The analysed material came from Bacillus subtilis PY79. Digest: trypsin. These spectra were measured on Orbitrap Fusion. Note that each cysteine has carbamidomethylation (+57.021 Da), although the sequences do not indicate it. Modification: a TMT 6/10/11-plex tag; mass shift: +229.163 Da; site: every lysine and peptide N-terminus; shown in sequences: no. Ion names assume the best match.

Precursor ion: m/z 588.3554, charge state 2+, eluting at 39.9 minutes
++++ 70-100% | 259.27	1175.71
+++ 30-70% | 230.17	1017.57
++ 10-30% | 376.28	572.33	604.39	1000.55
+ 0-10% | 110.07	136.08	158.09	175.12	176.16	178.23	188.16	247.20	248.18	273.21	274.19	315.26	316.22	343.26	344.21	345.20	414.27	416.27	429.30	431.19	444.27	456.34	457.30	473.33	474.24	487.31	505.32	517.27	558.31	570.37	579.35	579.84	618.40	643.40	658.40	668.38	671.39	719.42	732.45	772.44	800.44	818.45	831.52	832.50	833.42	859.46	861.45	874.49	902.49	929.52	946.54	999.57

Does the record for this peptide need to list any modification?
No modification to report.

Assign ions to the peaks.
376.28 → y1 +K
505.32 → y2 +E
604.39 → y3 +V
719.42 → y4 +D
343.26 → b1 +I
457.30 → b3 +GG
572.33 → b4 +D
671.39 → b5 +V
800.44 → b6 +E
487.31 → y2-H2O
315.26 → a1
429.30 → a3
643.40 → a5
772.44 → a6
579.35 → precursor-H2O²⁺
579.84 → precursor-NH3²⁺
1175.71 → precursor
230.17 → tag ion

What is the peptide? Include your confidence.
1. IGGDVEK 0.98

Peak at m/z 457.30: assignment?
The peak at m/z 457.30 belongs to b3, i.e. the first 3 residues (IGG), charge 1+.

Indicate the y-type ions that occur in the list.
y1, y2, y3 and y4.

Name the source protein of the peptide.
HK97 gp10 family phage protein (QL281_07565, A0AAQ3ETC2), residues 19 to 25.

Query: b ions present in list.
b1, b3, b4, b5 and b6.